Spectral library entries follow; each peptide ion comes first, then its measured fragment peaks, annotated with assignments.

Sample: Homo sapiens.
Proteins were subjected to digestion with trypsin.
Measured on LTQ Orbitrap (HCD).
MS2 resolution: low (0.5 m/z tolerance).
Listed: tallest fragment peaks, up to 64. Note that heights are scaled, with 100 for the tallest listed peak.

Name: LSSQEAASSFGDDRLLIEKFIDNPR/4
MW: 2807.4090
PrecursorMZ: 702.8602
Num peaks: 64
201.1 46 b2
216.1 44
240.1 25
241.0 20
258.1 24
272.2 42 y2
312.1 22
318.1 18
345.1 25
381.2 15 y6++
386.3 90 y3
387.2 26 y3 isotope
501.2 33 y4
503.2 25
585.3 19
614.3 61 y5
615.3 18 y5 isotope
685.3 19
708.0 19 y18+++
708.8 20
732.2 39
755.4 35 y20+++
755.9 24
757.5 16 y12++
761.4 100 y6
762.4 41 y6 isotope
792.6 22
798.8 19 y21+++
814.9 36
815.4 39 y13++
815.9 18
835.3 23
835.8 28
836.2 29
843.4 25 b9-H2O
889.5 31 y7
890.5 17 y7 isotope
901.0 37 y15++
901.5 35
902.0 32
974.5 24
975.0 38 y16++
975.5 20
1018.0 47 y17++
1018.5 80 y8
1019.1 35
1019.6 35
1061.5 84
1062.0 94 y18++
1062.5 60
1063.1 19
1063.6 16
1097.0 43
1097.6 62 y19++
1098.1 43 b20++
1131.6 15 y9
1132.6 59 y20++
1133.1 38
1133.6 52
1134.1 18
1197.1 26 y21++
1197.6 27
1198.1 31
1198.6 15
Match probability: 99%